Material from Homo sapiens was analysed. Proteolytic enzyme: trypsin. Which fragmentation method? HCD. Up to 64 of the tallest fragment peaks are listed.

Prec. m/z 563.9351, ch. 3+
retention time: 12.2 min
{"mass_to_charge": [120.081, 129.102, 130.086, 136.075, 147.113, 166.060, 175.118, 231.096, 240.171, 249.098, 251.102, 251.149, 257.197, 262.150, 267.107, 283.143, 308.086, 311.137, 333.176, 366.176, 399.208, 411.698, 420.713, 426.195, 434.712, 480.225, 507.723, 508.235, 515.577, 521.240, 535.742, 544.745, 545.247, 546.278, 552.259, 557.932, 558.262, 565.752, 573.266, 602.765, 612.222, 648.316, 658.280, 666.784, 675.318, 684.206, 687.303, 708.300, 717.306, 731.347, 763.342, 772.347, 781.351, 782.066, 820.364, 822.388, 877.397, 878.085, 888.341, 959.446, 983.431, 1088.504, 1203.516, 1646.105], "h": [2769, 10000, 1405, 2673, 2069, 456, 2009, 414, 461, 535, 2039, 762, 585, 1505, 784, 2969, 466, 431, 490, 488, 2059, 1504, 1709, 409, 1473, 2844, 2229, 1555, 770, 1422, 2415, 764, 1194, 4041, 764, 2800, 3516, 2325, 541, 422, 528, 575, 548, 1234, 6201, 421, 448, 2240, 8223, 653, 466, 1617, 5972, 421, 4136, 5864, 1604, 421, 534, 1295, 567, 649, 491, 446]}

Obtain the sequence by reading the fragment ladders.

The precursor has m/z 563.9351 and charge 3+, which gives a neutral mass of 1688.783 Da.

Stepping through the y ions from the C-terminus, beginning from water plus a proton (19.018):
y1 175.118: +156.100 = R
y2 262.150: +87.032 = S
y3 399.208: +137.058 = H
y4 546.278: +147.070 = F
y5 675.318: +129.040 = E
y6 822.388: +147.070 = F
y7 959.446: +137.058 = H
y8 1088.504: +129.058 = E
y9 1203.516: +115.012 = D
From: last y ion; to: whole peptide (MH+); difference: 486.27 = a gap, left open

b series from the N-terminal end, starting value H+ (1.007):
b2 257.197: +256.190 = a gap consistent with K + K
b 731.347: +474.150 = a gap, left open

Across the two ladders, b 257.197 to the complement of y 1203.516: 230.09 = tentatively E + T, order unknown

Reading, N- to C-terminus: [gap 256.190][gap 230.09]DEHFEFHSR (unresolved stretches are given as masses).

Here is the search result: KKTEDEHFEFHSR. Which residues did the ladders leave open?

Gap 256.190 -> KK (256.190)
Gap 230.09 -> TE (230.090)
Its calculated mass is 1688.791 Da, and the precursor gives 1688.783.

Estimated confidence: 99%
Peak assignments: 129.102 [b2²⁺], 717.306 [y11²⁺], 675.318 [y5], 781.351 [y12²⁺], 822.388 [y6], 546.278 [y4], 558.262 [prec-NH3³⁺], 480.225 [y7²⁺], 557.932 [prec-H2O³⁺], 120.081 [immonium F], 535.742 [y8-H2O²⁺], 708.300 [y11-H2O²⁺], 399.208 [y3], 175.118 [y1], 772.347 [y12-H2O²⁺], 262.150 [y2], 411.698 [y6²⁺], 434.712 [b7²⁺], 521.240 [y12³⁺], 959.446 [y7], 666.784 [y10²⁺], 267.107 [int EH], 544.745 [y8²⁺], 731.347 [b6], 1088.504 [y8], 257.197 [b2], 249.098 [int EH-H2O], 1203.516 [y9], 366.176 [b6²⁺], 240.171 [b2-NH3], 231.096 [int TE], 426.195 [b7-NH3²⁺]